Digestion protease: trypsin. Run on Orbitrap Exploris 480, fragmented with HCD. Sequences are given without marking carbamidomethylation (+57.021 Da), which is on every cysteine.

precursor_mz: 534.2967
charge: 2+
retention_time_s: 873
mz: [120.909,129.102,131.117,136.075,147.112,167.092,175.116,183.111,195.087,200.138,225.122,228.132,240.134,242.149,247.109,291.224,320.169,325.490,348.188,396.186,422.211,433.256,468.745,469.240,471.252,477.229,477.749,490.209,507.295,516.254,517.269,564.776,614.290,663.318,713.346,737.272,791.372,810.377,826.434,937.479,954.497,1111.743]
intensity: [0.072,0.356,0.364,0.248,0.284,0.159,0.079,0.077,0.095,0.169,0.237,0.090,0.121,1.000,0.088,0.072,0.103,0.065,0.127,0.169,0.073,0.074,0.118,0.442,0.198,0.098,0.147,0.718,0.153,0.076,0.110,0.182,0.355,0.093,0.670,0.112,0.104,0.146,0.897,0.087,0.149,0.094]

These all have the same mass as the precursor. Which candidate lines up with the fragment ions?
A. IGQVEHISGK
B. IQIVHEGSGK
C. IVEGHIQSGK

Choice B, IQIVHEGSGK. Matches among the b and y ions: 3 for A, 9 for B and 3 for C.

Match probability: 99%
Assigned peaks:
- 147.112: y1
- 348.188: y4
- 477.229: y5
- 614.290: y6
- 713.346: y7
- 826.434: y8
- 954.497: y9
- 477.749: y9²⁺
- 242.149: b2
- 129.102: y1-H2O
- 937.479: y9-NH3
- 468.745: y9-H2O²⁺
- 469.240: y9-NH3²⁺
- 225.122: b2-NH3